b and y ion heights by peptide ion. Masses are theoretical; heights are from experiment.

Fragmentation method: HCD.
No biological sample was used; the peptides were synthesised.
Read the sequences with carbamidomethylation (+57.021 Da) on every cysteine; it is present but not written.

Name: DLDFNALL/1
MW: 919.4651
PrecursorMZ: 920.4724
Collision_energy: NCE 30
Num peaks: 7
229.118 43 b2
245.186 10 y2
344.145 91 b3
491.214 18 b4
605.257 14 b5
676.294 100 b6
789.378 6 b7

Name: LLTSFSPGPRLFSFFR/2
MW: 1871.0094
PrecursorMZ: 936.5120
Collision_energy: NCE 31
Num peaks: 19
175.119 100 y1
227.175 46 b2
322.187 8 y2
328.223 23 b3
535.301 8 y8++
556.288 8 y4
562.324 8 b5
612.338 46 y10++
655.854 15 y11++
703.356 8 y5
729.388 12 y12++
772.904 15 y13++
816.440 12 y6
823.428 15 y14++
1056.584 8 b10
1223.668 8 y10
1310.700 8 y11
1550.837 8 b14
1697.905 23 b15

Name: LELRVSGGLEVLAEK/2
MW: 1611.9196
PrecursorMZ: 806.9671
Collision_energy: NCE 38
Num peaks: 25
147.113 30 y1
243.134 12 b2
276.155 15 y2
347.193 25 y3
356.218 2 b3
406.735 4 b8++
460.277 12 y4
463.277 4 b9++
512.319 5 b4
527.798 11 b10++
559.345 4 y5
577.332 2 b11++
611.388 3 b5
685.904 4 y13++
698.420 2 b6
755.441 3 b7
812.462 32 b8
925.547 25 b9
1002.547 3 y10
1054.589 100 b10
1101.615 2 y11
1153.658 37 b11
1266.742 10 b12
1337.779 7 b13
1466.821 6 b14

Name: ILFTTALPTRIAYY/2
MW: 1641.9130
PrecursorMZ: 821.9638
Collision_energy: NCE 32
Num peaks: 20
182.081 17 y1
227.175 42 b2
345.145 11 y2
374.244 6 b3
475.292 3 b4
534.298 10 y9++
647.376 8 b6
685.367 3 y5
786.414 3 y6
883.467 100 y7
996.551 32 y8
1067.588 27 y9
1114.662 2 b10
1168.636 20 y10
1227.746 2 b11
1269.684 21 y11
1298.783 11 b12
1416.752 17 y12
1461.846 2 b13
1529.836 2 y13

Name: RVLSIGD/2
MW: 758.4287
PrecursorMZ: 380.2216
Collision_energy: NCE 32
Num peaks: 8
134.045 87 y1
191.066 57 y2
256.177 5 b2
304.150 1 y3
369.261 13 b3
456.293 100 b4
569.377 25 b5
626.398 19 b6

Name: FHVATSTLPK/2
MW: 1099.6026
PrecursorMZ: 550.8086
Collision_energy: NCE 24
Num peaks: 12
147.113 3 y1
244.166 36 y2
285.135 100 b2
384.203 41 b3
455.240 8 b4
477.274 41 y9++
545.329 3 y5
556.288 4 b5
646.377 10 y6
717.414 58 y7
816.483 92 y8
857.452 13 b8

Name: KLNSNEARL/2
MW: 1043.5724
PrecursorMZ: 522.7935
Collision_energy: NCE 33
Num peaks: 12
242.186 7 b2
288.203 2 y2
356.229 2 b3
359.240 13 y3
457.246 4 b8++
488.283 4 y4
602.326 8 y5
686.347 3 b6
689.358 25 y6
757.384 2 b7
803.401 100 y7
916.485 63 y8

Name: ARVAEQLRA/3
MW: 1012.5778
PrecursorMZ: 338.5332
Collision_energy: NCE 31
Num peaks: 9
228.146 9 b2
246.156 16 y2
359.240 34 y3
398.251 11 b4
462.772 16 b8++
471.778 100 y8++
487.299 27 y4
527.294 14 b5
616.341 7 y5

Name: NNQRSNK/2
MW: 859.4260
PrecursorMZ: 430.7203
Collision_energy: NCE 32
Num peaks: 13
147.113 65 y1
229.093 32 b2
261.156 15 y2
316.677 16 y5++
348.188 11 y3
357.152 4 b3
373.699 99 y6++
504.289 33 y4
513.253 21 b4
600.285 30 b5
632.347 100 y5
714.328 69 b6
746.390 53 y6